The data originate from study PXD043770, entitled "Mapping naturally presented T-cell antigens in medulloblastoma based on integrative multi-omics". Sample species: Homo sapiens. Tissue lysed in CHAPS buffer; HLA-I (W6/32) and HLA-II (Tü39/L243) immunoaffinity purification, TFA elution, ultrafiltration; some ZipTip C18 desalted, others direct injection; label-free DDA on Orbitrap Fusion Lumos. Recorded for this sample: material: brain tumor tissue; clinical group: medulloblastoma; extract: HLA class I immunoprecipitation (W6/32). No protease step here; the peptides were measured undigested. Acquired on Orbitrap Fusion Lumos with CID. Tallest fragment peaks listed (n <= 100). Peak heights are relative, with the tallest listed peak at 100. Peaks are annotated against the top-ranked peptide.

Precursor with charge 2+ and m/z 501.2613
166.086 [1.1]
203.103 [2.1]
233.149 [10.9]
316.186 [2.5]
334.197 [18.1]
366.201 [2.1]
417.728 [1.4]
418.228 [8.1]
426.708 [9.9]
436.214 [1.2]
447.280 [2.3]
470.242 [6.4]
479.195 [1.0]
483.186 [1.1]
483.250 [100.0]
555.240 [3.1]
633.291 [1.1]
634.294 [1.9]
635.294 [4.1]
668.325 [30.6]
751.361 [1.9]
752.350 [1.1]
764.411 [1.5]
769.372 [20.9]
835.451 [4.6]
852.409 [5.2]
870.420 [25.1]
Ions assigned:
- 668.325: b6+
- 870.420: b8+
- 769.372: b7+
- 334.197: y3+
- 233.149: y2+
- 852.409: b8-H2O+
- 555.240: b5+
- 316.186: y3-H2O+
- 447.280: y4+
- 203.103: int(TT)
- 751.361: b7-H2O+
- 752.350: b7-NH3+
ID: LPDNDLTTL
How sure: firm
Mods: none
Chemical formula: C43H72N10O17
Precursor mass error: +0.4 ppm
Bonds covered: 4 of 8
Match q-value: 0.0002
Observed mass: 1000.508 Da